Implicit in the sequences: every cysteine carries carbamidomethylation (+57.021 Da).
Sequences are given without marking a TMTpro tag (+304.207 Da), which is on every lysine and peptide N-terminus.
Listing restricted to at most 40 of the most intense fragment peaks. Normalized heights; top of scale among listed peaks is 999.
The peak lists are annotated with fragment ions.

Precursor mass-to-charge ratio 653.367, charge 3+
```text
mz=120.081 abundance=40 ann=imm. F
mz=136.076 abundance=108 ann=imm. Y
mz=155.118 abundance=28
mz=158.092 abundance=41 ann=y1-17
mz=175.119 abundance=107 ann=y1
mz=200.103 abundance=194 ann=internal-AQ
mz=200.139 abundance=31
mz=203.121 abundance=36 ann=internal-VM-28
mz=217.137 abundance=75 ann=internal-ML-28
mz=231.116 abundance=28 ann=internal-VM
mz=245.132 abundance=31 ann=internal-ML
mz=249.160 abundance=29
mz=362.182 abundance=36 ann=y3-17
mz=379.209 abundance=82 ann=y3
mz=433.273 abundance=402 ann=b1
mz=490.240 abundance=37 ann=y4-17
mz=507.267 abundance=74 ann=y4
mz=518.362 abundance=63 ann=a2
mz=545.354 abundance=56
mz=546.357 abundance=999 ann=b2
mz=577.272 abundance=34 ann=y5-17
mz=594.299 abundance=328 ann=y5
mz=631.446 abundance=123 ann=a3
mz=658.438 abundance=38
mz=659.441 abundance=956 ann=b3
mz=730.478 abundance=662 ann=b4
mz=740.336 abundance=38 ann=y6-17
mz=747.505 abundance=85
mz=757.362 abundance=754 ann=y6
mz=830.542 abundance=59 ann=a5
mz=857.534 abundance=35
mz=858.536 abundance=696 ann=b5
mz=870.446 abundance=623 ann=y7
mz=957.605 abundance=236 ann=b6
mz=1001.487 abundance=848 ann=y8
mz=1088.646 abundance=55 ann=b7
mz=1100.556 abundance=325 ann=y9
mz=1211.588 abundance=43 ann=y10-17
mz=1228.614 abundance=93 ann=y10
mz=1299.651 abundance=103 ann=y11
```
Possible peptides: {"QLIAQVMLYSQGFR": "99%"}
Calculated mass: 1957.0780 Da
Backbone bonds with an ion: 12 of 13
Precursor neutral mass: 1957.079 Da

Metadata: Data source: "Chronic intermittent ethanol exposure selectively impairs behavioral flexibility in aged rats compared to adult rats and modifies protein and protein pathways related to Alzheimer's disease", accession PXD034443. The sample was taken from Rattus norvegicus. Recorded for this sample: material: hippocampus; time: young adult (8 weeks old at start); tmt mix: ethanol gavage and water gavage rats; fraction: 7. The peptides come from proteins digested with trypsin. Measured on Q Exactive HF.